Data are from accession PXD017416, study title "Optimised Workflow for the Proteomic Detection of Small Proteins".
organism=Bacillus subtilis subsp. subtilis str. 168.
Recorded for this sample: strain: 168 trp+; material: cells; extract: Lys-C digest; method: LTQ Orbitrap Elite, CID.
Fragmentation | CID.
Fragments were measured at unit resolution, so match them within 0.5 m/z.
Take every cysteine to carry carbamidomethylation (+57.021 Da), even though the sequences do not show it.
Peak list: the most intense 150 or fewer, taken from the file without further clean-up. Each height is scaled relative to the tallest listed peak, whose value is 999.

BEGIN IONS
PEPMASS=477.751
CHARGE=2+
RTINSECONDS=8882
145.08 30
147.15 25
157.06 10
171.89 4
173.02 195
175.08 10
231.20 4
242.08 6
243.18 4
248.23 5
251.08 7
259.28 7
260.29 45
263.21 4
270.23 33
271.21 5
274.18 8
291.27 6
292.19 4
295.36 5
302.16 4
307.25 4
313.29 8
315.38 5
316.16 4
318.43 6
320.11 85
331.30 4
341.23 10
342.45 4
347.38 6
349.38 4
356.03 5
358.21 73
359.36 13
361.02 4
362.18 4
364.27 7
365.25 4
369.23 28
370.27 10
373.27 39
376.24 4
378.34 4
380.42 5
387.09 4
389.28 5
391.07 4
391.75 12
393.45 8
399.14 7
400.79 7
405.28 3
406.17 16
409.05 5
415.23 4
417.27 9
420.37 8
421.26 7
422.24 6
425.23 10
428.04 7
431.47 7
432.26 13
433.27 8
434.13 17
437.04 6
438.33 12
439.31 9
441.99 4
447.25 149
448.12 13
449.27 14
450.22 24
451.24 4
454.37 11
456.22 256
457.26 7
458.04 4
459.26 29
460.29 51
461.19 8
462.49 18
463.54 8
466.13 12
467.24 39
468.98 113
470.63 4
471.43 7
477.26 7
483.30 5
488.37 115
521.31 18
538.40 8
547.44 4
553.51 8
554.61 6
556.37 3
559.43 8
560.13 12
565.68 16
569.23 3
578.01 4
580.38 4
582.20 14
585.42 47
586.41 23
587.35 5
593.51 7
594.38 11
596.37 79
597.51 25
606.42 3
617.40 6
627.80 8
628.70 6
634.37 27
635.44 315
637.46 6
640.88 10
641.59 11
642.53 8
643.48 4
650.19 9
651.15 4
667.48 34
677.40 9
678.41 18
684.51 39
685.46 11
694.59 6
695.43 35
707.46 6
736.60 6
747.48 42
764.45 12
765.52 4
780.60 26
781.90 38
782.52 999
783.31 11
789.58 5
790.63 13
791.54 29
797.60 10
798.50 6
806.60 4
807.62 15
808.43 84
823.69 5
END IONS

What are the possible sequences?
#1 [Carbamyl]-EFFDLLK	90%

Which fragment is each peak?
145.08 (a1), 147.15 (y1), 173.02 (b1), 260.29 (y2), 320.11 (b2), 373.27 (y3), 450.22 (b3-NH3), 451.24 (b3-NH3 13C), 467.24 (b3), 468.98 (parent-H2O(2+)), 488.37 (y4), 635.44 (y5), 695.43 (b5), 782.52 (y6), 808.43 (b6)

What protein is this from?
Carboxypeptidase 1 (ypwA, P50848), residues 9 to 15.

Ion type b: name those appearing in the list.
b1, b2, b3, b5 and b6.